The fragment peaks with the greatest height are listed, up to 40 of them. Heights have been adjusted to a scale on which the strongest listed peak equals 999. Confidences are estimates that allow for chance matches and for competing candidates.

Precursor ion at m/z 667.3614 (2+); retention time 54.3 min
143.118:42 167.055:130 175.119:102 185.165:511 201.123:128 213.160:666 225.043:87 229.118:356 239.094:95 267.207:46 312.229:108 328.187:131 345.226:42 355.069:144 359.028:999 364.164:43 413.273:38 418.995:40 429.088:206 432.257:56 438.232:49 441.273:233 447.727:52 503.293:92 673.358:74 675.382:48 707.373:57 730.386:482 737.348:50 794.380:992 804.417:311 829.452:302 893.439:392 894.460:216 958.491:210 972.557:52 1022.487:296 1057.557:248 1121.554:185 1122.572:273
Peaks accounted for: 175.119 is y1 +R, 345.226 is y3 +GI, 432.257 is y4 +S, 503.293 is y5 +A, 737.348 is y7 +SM[Oxidation], 794.380 is y8 +G, 893.439 is y9 +V, 1022.487 is y10 +E, 1121.554 is y11 +V, 213.160 is b2 +LV, 312.229 is b3 +V, 441.273 is b4 +E, 673.358 is y7-CH4SO, 730.386 is y8-CH4SO, 829.452 is y9-CH4SO, 438.232 is y9-H2O 2+, 958.491 is y10-CH4SO, 1057.557 is y11-CH4SO, 185.165 is a2, 413.273 is a4, 201.123 is int. VE-CO, 229.118 is int. VE, 328.187 is int. VVE
Proposed sequence: LVVEVGSM[Oxidation]ASGIR, 99%
Modifications: oxidation on M8
Molecular formula: C56H100N16O19S
Theoretical neutral mass: 1332.7071 Da
Precursor mass error: +0.8 ppm
Protein: Cytosol aminopeptidase (S-Lap8, Q7K5K9)

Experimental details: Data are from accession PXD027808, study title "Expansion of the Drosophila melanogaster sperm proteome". This sample is of Drosophila melanogaster origin. Conditions of this sample: strain: w1118; material: sperm from seminal vesicles; time: 7 days old; medium: cornmeal medium. The peptides come from proteins digested with trypsin. These spectra were measured on Q Exactive.